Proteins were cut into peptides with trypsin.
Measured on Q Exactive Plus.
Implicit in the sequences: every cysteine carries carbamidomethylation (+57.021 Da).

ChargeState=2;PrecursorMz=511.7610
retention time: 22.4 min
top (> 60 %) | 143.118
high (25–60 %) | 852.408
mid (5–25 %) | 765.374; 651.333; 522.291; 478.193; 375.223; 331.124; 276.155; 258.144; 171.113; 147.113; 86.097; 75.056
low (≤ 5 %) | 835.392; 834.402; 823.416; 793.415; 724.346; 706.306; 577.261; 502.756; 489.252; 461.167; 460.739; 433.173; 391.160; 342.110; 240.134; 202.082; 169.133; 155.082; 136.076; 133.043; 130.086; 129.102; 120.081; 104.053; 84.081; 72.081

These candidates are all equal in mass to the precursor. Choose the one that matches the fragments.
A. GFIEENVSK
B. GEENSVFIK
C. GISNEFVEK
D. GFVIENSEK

Result: C, GISNEFVEK. Number of matched b and y ions: 1 for A, 1 for B, 9 for C and 2 for D.

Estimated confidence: 99%
Identified fragments: 72.081 = Imm-V | 84.081 = Imm-K-17 | 86.097 = Imm-L/I | 120.081 = Imm-F | 129.102 = y1-18 | 130.086 = y1-17 | 143.118 = a2 | 147.113 = y1 | 171.113 = b2 | 202.082 = int. SN | 240.134 = b3-18 | 258.144 = b3 | 276.155 = y2 | 331.124 = int. SNE | 375.223 = y3 | 391.160 = int. NEF | 478.193 = int. SNEF | 502.756 = precursor-18^2 | 522.291 = y4 | 651.333 = y5 | 765.374 = y6 | 834.402 = y7-18 | 852.408 = y7